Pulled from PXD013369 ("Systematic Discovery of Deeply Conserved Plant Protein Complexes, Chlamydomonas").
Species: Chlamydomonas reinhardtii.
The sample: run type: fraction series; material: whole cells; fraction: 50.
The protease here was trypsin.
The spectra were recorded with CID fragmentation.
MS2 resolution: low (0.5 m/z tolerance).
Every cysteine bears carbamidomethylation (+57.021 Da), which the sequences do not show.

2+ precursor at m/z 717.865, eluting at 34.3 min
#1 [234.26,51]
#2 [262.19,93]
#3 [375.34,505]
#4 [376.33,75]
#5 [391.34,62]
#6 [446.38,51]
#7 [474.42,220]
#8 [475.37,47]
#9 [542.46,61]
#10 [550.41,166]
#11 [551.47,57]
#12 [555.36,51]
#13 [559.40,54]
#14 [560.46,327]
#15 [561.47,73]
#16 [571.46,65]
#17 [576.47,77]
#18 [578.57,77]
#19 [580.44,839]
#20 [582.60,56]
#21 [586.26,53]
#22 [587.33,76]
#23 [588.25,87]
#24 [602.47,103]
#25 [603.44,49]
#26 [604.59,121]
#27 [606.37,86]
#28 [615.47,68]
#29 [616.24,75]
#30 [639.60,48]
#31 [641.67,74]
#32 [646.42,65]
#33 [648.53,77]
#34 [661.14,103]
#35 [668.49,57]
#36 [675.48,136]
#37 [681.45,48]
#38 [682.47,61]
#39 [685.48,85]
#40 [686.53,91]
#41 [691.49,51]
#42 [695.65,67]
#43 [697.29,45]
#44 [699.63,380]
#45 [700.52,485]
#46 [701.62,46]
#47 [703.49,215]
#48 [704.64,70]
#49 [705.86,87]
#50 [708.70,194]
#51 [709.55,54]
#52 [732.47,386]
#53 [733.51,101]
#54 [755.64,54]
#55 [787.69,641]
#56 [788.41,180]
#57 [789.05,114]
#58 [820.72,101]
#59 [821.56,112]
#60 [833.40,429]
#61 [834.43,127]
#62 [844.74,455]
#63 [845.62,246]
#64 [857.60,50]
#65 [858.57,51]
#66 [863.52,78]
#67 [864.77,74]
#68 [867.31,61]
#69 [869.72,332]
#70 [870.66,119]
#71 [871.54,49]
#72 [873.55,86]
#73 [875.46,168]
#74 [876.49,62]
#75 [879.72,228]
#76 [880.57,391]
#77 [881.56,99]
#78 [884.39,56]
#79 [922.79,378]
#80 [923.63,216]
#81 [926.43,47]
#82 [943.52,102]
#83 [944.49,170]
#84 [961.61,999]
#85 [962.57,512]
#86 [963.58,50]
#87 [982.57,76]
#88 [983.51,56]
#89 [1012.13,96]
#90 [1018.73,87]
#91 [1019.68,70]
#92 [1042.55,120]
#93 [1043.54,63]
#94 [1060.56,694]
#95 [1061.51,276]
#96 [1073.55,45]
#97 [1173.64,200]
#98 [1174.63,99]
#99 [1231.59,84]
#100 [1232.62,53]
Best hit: NFIVQTGDPTGTGK, probability 99%
Bond coverage: 10 of 13; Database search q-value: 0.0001; Protein match: Peptidyl-prolyl cis-trans isomerase (CHLRE_11g479850v5, A0A2K3D8L7); Location: 48-61; Taxon: Chlamydomonas reinhardtii; Neutral mass: 1433.715 Da
Marked peaks: 560.46 [y6] | 675.48 [y7] | 732.47 [y8] | 833.40 [y9] | 961.61 [y10] | 1060.56 [y11] | 1173.64 [y12] | 661.14 [y13++] | 262.19 [b2] | 375.34 [b3] | 474.42 [b4] | 602.47 [b5] | 703.49 [b6] | 875.46 [b8] | 1073.55 [b10] | 1231.59 [b12] | 542.46 [y6-H2O] | 943.52 [y10-H2O] | 685.48 [b6-H2O] | 686.53 [b6-NH3] | 857.60 [b8-H2O] | 858.57 [b8-NH3] | 234.26 [a2] | 376.33 [b3 iso1] | 475.37 [b4 iso1] | 561.47 [y6 iso1] | 603.44 [b5 iso1] | 704.64 [b6 iso1] | 733.51 [y8 iso1] | 834.43 [y9 iso1] | 876.49 [b8 iso1] | 962.57 [y10 iso1] | 1061.51 [y11 iso1] | 1174.63 [y12 iso1] | 1232.62 [b12 iso1]